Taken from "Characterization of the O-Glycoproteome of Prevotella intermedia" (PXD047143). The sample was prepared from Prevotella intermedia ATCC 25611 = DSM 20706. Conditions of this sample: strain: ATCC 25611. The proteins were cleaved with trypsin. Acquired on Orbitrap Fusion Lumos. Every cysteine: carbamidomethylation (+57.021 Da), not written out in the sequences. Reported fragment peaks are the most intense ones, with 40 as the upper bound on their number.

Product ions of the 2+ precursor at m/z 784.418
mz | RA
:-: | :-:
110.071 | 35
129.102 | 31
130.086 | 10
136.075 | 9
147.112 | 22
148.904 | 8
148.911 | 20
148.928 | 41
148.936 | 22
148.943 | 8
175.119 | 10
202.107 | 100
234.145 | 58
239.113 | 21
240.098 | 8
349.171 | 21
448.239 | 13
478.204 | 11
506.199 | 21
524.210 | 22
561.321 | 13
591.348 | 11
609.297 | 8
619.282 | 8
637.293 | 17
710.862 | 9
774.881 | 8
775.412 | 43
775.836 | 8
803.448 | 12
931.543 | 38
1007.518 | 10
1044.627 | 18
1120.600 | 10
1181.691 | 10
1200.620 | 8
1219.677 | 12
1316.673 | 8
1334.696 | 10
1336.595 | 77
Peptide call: EQEHIKLELVDSK (confidence 99%)
PTMs: none; Molecular formula: C68H114N18O24; Matched intensity: 57%; Bond coverage: 9 of 12; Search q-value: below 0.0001; Neutral mass: 1566.821 Da; Residues the ladder does not order: E1-E3, L7-E8
Fragment ions:
147.112 → y1
234.145 → y2
349.171 → y3
448.239 → y4
561.321 → y5
803.448 → y7
931.543 → y8
1044.627 → y9
1181.691 → y10
591.348 → y10^2
524.210 → b4
637.293 → b5
1007.518 → b8
1120.600 → b9
1219.677 → b10
1334.696 → b11
129.102 → y1-H2O
130.086 → y1-NH3
240.098 → b2-H2O
506.199 → b4-H2O
619.282 → b5-H2O
1316.673 → b11-H2O
609.297 → a5
775.412 → precursor-H2O^2
110.071 → immonium H